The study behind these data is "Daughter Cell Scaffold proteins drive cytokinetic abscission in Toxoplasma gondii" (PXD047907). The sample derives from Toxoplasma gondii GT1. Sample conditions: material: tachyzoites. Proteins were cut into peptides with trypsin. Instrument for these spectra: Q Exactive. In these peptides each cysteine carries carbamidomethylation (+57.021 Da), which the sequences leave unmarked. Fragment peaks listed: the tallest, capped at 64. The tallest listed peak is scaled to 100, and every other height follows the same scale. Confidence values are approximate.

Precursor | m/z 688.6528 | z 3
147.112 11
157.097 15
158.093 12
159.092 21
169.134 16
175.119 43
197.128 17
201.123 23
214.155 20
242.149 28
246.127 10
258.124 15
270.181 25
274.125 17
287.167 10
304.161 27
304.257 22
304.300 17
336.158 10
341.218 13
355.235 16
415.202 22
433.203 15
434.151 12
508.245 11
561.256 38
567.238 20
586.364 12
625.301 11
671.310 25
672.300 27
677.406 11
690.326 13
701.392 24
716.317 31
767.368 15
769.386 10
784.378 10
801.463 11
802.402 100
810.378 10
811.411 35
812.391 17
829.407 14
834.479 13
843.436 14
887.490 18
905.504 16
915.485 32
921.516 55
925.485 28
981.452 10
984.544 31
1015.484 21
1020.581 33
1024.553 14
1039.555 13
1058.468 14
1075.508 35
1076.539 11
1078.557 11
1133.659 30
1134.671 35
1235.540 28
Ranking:
* WAALNCLCCLLQQEER: 99%
Modified residues: only the fixed ones | Elemental formula: C86H138N26O27S3 | Monoisotopic mass: 2062.9387 Da | Mass error: -1.0 ppm | Bond coverage: 10 of 15 | Protein match: HEAT repeat-containing protein (TGGT1_305040, S7UI98) | Protein's organism: Toxoplasma gondii | Residues whose order the peaks leave open: W1-A2, A3-C6, L11-Q12
Ion assignments:
147.112 11 n/a
157.097 15 n/a
158.093 12 y1-NH3+
159.092 21 W immonium
169.134 16 n/a
175.119 43 y1+
197.128 17 n/a
201.123 23 n/a
214.155 20 n/a
242.149 28 n/a
246.127 10 n/a
258.124 15 b2+
270.181 25 n/a
274.125 17 n/a
287.167 10 n/a
304.161 27 y2+
304.257 22 n/a
304.300 17 n/a
336.158 10 y5-H2O++
341.218 13 n/a
355.235 16 internal LLQ
415.202 22 n/a
433.203 15 y3+
434.151 12 internal CLC
508.245 11 n/a
561.256 38 y4+
567.238 20 n/a
586.364 12 n/a
625.301 11 n/a
671.310 25 y5-H2O+
672.300 27 y5-NH3+
677.406 11 n/a
690.326 13 n/a
701.392 24 n/a
716.317 31 b6+
767.368 15 n/a
769.386 10 n/a
784.378 10 n/a
801.463 11 n/a
802.402 100 y6+
810.378 10 n/a
811.411 35 n/a
812.391 17 n/a
829.407 14 b7+
834.479 13 n/a
843.436 14 n/a
887.490 18 n/a
905.504 16 n/a
915.485 32 y7+
921.516 55 n/a
925.485 28 n/a
981.452 10 n/a
984.544 31 n/a
1015.484 21 n/a
1020.581 33 n/a
1024.553 14 n/a
1039.555 13 n/a
1058.468 14 n/a
1075.508 35 y8+
1076.539 11 n/a
1078.557 11 n/a
1133.659 30 n/a
1134.671 35 n/a
1235.540 28 y9+